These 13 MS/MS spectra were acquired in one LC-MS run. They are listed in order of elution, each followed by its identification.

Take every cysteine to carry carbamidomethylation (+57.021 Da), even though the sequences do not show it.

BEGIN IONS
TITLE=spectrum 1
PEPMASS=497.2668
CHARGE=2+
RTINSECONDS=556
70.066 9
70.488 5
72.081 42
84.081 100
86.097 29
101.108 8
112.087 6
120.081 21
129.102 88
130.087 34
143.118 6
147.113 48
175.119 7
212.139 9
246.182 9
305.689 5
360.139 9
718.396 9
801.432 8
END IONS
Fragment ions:
mz,ion
147.113,y1
246.182,y2
718.396,y6
129.102,y1-H2O
130.087,y1-NH3
801.432,y7-CH4SO
212.139,b2-CH4SO
101.108,a1
360.139,int. TEE
72.081,V immonium
84.081,K-NH3 immonium
86.097,L/I immonium
First choice: KM[Oxidation]TEEIVK, 90%
Modifications: oxidation on M2
Calculated monoisotopic mass: 992.5212 Da
Error: -2.2 ppm
Matched intensity: 87%
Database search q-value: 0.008
Stretches of unproven order: K1-M2, T3-I6

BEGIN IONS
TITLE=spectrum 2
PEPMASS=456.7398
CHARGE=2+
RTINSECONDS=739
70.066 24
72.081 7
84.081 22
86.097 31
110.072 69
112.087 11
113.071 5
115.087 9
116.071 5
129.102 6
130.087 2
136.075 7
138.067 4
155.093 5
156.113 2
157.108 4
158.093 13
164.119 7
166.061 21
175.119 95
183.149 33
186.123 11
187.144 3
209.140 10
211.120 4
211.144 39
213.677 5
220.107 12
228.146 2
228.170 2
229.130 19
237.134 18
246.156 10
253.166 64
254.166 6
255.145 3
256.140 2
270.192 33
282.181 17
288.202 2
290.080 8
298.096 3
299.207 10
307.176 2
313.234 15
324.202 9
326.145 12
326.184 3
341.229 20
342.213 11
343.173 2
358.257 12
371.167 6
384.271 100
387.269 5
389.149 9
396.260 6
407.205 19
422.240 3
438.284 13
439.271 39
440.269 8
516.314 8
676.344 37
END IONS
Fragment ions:
mz,ion
175.119,y1
288.202,y2
387.269,y3
516.314,y4
676.344,y5
407.205,y6^2+
237.134,b2
157.108,y1-H2O
158.093,y1-NH3
270.192,y2-H2O
209.140,a2
389.149,int. CEV
72.081,V immonium
86.097,L/I immonium
110.072,H immonium
112.087,R-NH3 immonium
First choice: VHCEVLR, 99%
Modifications: only the fixed ones
Calculated monoisotopic mass: 911.4647 Da
Error: +0.4 ppm
Matched intensity: 37%
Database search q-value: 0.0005
Stretches of unproven order: none

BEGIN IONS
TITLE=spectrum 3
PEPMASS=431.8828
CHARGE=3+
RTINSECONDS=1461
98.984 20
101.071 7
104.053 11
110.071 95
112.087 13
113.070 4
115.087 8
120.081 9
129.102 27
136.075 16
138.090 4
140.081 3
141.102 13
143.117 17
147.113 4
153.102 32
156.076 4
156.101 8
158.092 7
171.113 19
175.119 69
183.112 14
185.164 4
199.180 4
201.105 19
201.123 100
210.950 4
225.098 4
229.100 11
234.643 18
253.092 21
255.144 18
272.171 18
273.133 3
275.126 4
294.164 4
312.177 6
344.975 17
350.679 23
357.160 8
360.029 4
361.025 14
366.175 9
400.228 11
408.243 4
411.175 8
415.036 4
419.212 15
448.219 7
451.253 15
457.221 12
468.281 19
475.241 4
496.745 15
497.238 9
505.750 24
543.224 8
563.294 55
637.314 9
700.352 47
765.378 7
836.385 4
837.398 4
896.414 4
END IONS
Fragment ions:
mz,ion
175.119,y1
272.171,y2
400.228,y3
563.294,y4
700.352,y5
350.679,y5^2+
837.398,y6
419.212,y6^2+
457.221,b4
366.175,b6^2+
158.092,y1-NH3
255.144,y2-NH3
201.123,a2
225.098,int. DH-CO
253.092,int. DH
275.126,int. HH
101.071,Q immonium
110.071,H immonium
112.087,R-NH3 immonium
136.075,Y immonium
First choice: DLIDHHYQPR, 99%
Modifications: none
Calculated monoisotopic mass: 1292.6262 Da
Error: +0.3 ppm
Matched intensity: 55%
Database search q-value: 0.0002
Stretches of unproven order: D1-D4

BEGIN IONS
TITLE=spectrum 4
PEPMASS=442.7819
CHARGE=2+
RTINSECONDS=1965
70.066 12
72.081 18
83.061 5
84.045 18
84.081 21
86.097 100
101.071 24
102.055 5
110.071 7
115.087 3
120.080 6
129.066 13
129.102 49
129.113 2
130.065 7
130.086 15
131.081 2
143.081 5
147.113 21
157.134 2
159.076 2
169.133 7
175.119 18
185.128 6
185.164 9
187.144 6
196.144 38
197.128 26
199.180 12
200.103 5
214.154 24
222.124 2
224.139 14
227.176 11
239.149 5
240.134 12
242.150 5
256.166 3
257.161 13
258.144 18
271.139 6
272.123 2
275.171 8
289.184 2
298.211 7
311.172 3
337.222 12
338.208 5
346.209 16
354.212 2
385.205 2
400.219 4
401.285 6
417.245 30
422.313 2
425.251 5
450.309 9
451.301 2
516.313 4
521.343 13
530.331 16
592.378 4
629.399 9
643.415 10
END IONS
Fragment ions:
mz,ion
147.113,y1
275.171,y2
346.209,y3
417.245,y4
530.331,y5
643.415,y6
242.150,b2
129.102,y1-H2O
130.086,y1-NH3
257.161,y2-H2O
258.144,y2-NH3
400.219,y4-NH3
224.139,b2-H2O
337.222,b3-H2O
338.208,b3-NH3
450.309,b4-H2O
521.343,b5-H2O
592.378,b6-H2O
101.071,a1
214.154,a2
115.087,int. AA-CO
143.081,int. AA
157.134,int. LA-CO
185.128,int. LA
199.180,int. IL-CO
200.103,int. AQ
227.176,int. IL
256.166,int. LAA
271.139,int. AAQ
298.211,int. LLA
84.045,Q-NH3 immonium
84.081,K-NH3 immonium
86.097,L/I immonium
First choice: QILLAAQK, 99%
Modifications: none
Calculated monoisotopic mass: 883.5491 Da
Error: +0.2 ppm
Matched intensity: 68%
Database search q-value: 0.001
Stretches of unproven order: Q1-I2

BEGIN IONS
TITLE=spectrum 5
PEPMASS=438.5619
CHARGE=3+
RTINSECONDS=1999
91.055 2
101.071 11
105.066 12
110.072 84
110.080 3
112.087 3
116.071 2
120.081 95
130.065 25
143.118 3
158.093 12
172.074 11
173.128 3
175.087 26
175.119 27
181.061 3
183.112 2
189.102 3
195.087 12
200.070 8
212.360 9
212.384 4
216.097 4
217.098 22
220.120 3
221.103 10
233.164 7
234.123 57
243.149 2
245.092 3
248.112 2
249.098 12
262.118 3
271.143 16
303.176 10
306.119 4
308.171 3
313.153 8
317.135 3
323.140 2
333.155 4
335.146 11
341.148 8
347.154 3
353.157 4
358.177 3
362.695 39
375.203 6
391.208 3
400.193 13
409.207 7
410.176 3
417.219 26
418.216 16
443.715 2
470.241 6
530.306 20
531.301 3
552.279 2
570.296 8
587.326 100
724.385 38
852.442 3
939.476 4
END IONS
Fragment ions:
mz,ion
175.119,y1
303.176,y3
417.219,y4
530.306,y5
587.326,y6
724.385,y7
362.695,y7^2+
852.442,y8
939.476,y9
470.241,y9^2+
262.118,b2
375.203,b3
158.093,y1-NH3
400.193,y4-NH3
570.296,y6-NH3
418.216,y8-NH3^2+
245.092,b2-NH3
358.177,b3-NH3
234.123,a2
195.087,int. HG
216.097,int. SQ
308.171,int. HGI
335.146,int. SQH-H2O
353.157,int. SQH
410.176,int. SQHG
101.071,Q immonium
110.072,H immonium
112.087,R-NH3 immonium
120.081,F immonium
First choice: NFLSQHGINGAR, 99%
Modifications: none
Calculated monoisotopic mass: 1312.6636 Da
Error: +0.2 ppm
Matched intensity: 72%
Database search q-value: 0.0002
Stretches of unproven order: N1-F2, G10-A11

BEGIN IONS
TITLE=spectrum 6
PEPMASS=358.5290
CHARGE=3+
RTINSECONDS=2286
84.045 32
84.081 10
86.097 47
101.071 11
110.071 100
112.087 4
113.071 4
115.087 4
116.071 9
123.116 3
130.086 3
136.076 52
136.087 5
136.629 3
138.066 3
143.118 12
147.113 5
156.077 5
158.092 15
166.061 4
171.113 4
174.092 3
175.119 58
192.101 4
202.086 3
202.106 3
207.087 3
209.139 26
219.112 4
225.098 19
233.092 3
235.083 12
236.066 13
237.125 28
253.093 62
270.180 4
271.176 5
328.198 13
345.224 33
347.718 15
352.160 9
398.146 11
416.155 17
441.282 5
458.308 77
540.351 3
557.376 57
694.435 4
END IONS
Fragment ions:
mz,ion
175.119,y1
345.224,y3
458.308,y4
557.376,y5
694.435,y6
347.718,y6^2+
158.092,y1-NH3
271.176,y2-NH3
328.198,y3-NH3
441.282,y4-NH3
540.351,y5-NH3
237.125,a2
143.118,int. LG-CO
171.113,int. LG
225.098,int. DH-CO
253.093,int. DH
270.180,int. VLG
352.160,int. DHV
416.155,int. YDH
86.097,L/I immonium
110.071,H immonium
112.087,R-NH3 immonium
136.076,Y immonium
First choice: TYDHVLGLR, 99%
Modifications: none
Calculated monoisotopic mass: 1072.5665 Da
Error: -1.3 ppm
Matched intensity: 78%
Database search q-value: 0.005
Stretches of unproven order: T1-D3, G7-L8

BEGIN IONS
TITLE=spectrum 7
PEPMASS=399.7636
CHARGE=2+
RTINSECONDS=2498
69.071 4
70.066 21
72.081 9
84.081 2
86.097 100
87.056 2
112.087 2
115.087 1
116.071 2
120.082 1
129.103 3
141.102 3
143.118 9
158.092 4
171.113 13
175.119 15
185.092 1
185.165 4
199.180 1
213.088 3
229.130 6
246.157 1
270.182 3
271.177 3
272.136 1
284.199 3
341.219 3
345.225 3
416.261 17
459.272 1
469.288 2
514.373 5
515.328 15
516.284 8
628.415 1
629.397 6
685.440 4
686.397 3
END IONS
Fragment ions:
mz,ion
175.119,y1
246.157,y2
345.225,y3
416.261,y4
515.328,y5
628.415,y6
685.440,y7
171.113,b2
284.199,b3
158.092,y1-NH3
229.130,y2-NH3
143.118,a2
270.182,int. GIV
341.219,int. GIVA
72.081,V immonium
86.097,L/I immonium
112.087,R-NH3 immonium
First choice: LGIVAVAR, 99%
Modifications: none
Calculated monoisotopic mass: 797.5123 Da
Error: +0.4 ppm
Matched intensity: 73%
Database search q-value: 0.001
Stretches of unproven order: none

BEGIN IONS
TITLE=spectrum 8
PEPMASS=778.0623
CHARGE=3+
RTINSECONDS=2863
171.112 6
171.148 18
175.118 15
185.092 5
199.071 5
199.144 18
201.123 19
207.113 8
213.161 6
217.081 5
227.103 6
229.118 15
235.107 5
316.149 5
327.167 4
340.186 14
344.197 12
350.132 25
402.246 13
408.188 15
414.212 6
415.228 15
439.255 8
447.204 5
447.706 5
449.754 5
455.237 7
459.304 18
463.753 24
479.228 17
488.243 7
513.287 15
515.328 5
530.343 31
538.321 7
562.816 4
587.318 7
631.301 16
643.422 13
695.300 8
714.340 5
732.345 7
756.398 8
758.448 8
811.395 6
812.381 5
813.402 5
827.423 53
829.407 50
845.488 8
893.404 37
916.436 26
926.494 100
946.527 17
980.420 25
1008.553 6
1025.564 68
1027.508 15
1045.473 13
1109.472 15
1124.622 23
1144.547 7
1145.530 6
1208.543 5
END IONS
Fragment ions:
mz,ion
408.188,y3
479.228,y4
695.300,y6
893.404,y8
447.204,y8^2+
980.420,y9
1109.472,y10
1208.543,y11
488.243,b5
714.340,b7
827.423,b8
414.212,b8^2+
926.494,b9
463.753,b9^2+
1025.564,b10
513.287,b10^2+
1124.622,b11
562.816,b11^2+
415.228,y4-CH4SO
631.301,y6-CH4SO
732.345,y7-CH4SO
829.407,y8-CH4SO
916.436,y9-CH4SO
1045.473,y10-CH4SO
1144.547,y11-CH4SO
455.237,b9-NH3^2+
171.148,int. VV-CO
185.092,int. SP
199.071,int. ES-H2O
199.144,int. VV
201.123,int. VE-CO
213.161,int. LV
217.081,int. ES
227.103,int. PE
229.118,int. VE
316.149,int. VES
340.186,int. PEL
439.255,int. PELV
538.321,int. PELVV
447.706,y8^2+ M+1
First choice: ASSNKPELVVVVESPTSEANM[Oxidation]K, 99%
Modifications: oxidation on M21
Calculated monoisotopic mass: 2331.1628 Da
Error: +1.0 ppm
Matched intensity: 74%
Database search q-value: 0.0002
Stretches of unproven order: A1-K5, P6-E7, P15-T16, S17-E18, N20-K22

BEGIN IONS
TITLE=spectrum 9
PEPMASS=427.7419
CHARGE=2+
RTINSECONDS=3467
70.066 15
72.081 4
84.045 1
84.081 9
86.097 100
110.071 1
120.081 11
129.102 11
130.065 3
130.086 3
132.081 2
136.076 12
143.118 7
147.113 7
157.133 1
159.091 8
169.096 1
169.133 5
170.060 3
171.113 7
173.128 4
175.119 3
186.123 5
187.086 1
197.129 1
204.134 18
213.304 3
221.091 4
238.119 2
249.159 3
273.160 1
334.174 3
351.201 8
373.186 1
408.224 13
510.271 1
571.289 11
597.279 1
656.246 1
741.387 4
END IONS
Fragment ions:
mz,ion
147.113,y1
204.134,y2
351.201,y3
408.224,y4
571.289,y5
741.387,y7
171.113,b2
129.102,y1-H2O
130.086,y1-NH3
186.123,y2-H2O
334.174,y3-NH3
143.118,a2
221.091,int. YG
84.081,K-NH3 immonium
86.097,L/I immonium
120.081,F immonium
136.076,Y immonium
First choice: LGIYGFGK, 99%
Modifications: none
Calculated monoisotopic mass: 853.4698 Da
Error: -0.6 ppm
Matched intensity: 78%
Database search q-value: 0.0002
Stretches of unproven order: none

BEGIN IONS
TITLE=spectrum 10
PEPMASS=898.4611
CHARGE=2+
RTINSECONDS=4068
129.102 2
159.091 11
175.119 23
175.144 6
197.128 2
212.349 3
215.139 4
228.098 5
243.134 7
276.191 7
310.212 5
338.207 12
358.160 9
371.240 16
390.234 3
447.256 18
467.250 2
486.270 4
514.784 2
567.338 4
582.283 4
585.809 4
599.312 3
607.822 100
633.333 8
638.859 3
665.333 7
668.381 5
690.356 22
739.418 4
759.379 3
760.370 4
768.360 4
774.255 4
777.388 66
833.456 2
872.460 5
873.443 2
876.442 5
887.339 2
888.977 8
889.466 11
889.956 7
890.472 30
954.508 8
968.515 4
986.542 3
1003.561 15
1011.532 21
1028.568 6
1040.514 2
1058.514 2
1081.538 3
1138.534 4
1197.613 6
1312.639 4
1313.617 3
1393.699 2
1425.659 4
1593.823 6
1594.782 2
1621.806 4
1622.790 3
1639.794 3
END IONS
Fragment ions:
mz,ion
175.119,y1
371.240,y3
486.270,y10^2+
1028.568,y11
514.784,y11^2+
607.822,y12^2+
665.333,y13^2+
338.207,b3
467.250,b4
582.283,b5
768.360,b6
1425.659,b14
1621.806,b16
567.338,y5-NH3
668.381,y6-NH3
739.418,y7-NH3
954.508,y10-NH3
1011.532,y11-NH3
1197.613,y12-NH3
599.312,y12-NH3^2+
1312.639,y13-NH3
777.388,y15-H2O^2+
197.128,a2
310.212,a3
889.466,p-H2O^2+
889.956,p-NH3^2+
215.139,int. IE-CO
243.134,int. IE
358.160,int. IED
159.091,W immonium
First choice: [Gln->pyro-Glu]-QLIEDWGGGTATGRPVR, 90%
Modifications: cyclisation to pyroglutamate on the N-terminus
Calculated monoisotopic mass: 1794.9013 Da
Error: +3.5 ppm
Matched intensity: 65%
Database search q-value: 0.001
Stretches of unproven order: Q1-I3, G8-R14, P15-V16

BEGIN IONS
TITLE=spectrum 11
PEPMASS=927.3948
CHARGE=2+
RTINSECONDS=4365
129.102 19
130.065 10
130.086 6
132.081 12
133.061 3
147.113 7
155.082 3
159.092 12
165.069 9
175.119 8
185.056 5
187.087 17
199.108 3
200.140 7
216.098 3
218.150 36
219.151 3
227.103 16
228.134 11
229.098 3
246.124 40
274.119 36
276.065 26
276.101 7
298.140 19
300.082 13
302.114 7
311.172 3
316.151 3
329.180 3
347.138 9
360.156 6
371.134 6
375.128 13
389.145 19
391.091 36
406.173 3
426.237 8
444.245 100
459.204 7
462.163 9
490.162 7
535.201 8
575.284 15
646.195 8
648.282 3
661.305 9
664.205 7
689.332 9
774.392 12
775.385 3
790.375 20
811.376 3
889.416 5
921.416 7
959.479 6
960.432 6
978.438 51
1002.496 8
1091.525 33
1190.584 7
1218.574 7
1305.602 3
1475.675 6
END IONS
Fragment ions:
mz,ion
147.113,y1
218.150,y2
444.245,y4
575.284,y5
689.332,y6
790.375,y7
921.416,y8
978.438,y9
1091.525,y10
1190.584,y11
274.119,b2
389.145,b3
664.205,b5
129.102,y1-H2O
130.086,y1-NH3
200.140,y2-H2O
329.180,y3-H2O
426.237,y4-H2O
960.432,y9-H2O
371.134,b3-H2O
646.195,b5-H2O
246.124,a2
199.108,int. PE-CO
216.098,int. TN
227.103,int. PE
276.065,int. DC
298.140,int. PEA
302.114,int. WD
347.138,int. MTN
391.091,int. DCD
490.162,int. DCDV
159.092,W immonium
First choice: SWDCDVIGMTNMPEAK, 99%
Modifications: only the fixed ones
Calculated monoisotopic mass: 1852.7794 Da
Error: -2.3 ppm
Matched intensity: 73%
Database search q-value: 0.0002
Stretches of unproven order: S1-W2, C4-D5, P13-E14

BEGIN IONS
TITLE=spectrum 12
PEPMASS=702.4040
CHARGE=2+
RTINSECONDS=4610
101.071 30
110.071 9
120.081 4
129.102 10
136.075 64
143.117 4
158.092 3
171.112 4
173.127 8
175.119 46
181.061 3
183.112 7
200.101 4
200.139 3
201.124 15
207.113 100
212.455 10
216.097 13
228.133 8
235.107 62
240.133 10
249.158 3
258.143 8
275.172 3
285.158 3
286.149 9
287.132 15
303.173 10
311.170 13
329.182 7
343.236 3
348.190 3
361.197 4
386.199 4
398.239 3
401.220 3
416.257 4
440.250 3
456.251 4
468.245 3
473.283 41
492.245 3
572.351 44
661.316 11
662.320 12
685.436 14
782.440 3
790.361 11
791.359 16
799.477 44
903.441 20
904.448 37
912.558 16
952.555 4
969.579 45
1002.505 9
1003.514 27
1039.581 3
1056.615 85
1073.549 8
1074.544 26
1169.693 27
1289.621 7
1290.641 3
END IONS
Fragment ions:
mz,ion
175.119,y1
303.173,y2
416.257,y3
473.283,y4
572.351,y5
685.436,y6
799.477,y7
912.558,y8
969.579,y9
1056.615,y10
1169.693,y11
235.107,b2
348.190,b3
492.245,b5
158.092,y1-NH3
286.149,y2-NH3
456.251,y4-NH3
782.440,y7-NH3
952.555,y9-NH3
1039.581,y10-NH3
207.113,a2
143.117,int. GL-CO
171.112,int. GL
173.127,int. LS-CO
183.112,int. LS-H2O
200.139,int. LN-CO
201.124,int. LS
228.133,int. LN
240.133,int. LSG-H2O
258.143,int. LSG
285.158,int. GLN
398.239,int. GLNI
101.071,Q immonium
136.075,Y immonium
First choice: AYLSGLNIVGLQR, 99%
Modifications: none
Calculated monoisotopic mass: 1402.7932 Da
Error: +0.1 ppm
Matched intensity: 71%
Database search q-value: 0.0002
Stretches of unproven order: A1-Y2

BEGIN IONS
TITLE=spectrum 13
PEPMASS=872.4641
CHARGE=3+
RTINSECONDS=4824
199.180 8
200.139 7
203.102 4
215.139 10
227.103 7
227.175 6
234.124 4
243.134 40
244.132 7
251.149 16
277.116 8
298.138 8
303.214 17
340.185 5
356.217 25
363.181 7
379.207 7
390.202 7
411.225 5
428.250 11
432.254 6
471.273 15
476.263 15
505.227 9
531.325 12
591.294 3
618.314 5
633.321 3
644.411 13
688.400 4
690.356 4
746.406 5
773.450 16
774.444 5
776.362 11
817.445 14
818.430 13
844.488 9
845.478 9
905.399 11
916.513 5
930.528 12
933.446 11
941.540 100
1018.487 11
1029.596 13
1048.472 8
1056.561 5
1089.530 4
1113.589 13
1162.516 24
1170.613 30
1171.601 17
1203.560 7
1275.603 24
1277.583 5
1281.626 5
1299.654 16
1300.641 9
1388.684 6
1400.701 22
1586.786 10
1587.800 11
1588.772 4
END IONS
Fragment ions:
mz,ion
303.214,y2
432.254,y3
531.325,y4
644.411,y5
773.450,y6
844.488,y7
941.540,y8
471.273,y8^2+
1056.561,y9
1113.589,y10
1170.613,y11
1299.654,y12
1400.701,y13
1586.786,y14
428.250,b4
688.400,b6
817.445,b7
930.528,b8
1029.596,b9
411.225,b4-NH3
200.139,int. AK
215.139,int. EI-CO
243.134,int. EI
277.116,int. FE
298.138,int. PAE
390.202,int. LFE
505.227,int. DLFE
1587.800,y14 M+1
First choice: IAKDLFEIVWTEGGDPAEIVEKR, 99%
Modifications: none
Calculated monoisotopic mass: 2614.3643 Da
Error: +2.4 ppm
Matched intensity: 58%
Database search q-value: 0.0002
Stretches of unproven order: I1-D4, L5-F6, K22-R23

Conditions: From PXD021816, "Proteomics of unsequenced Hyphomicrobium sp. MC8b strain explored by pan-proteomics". Sample organism: Hyphomicrobium sp. MC8b. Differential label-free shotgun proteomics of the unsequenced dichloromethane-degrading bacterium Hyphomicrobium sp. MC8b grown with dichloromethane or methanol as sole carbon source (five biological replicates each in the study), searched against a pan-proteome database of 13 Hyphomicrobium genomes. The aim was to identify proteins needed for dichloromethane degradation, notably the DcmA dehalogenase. Experimental condition: strain: MC8b; material: cells; medium: mineral minimal medium; time: exponential phase; genome: PRJEB40967. Protease: trypsin. Measurements were performed with Q Exactive HF as the instrument.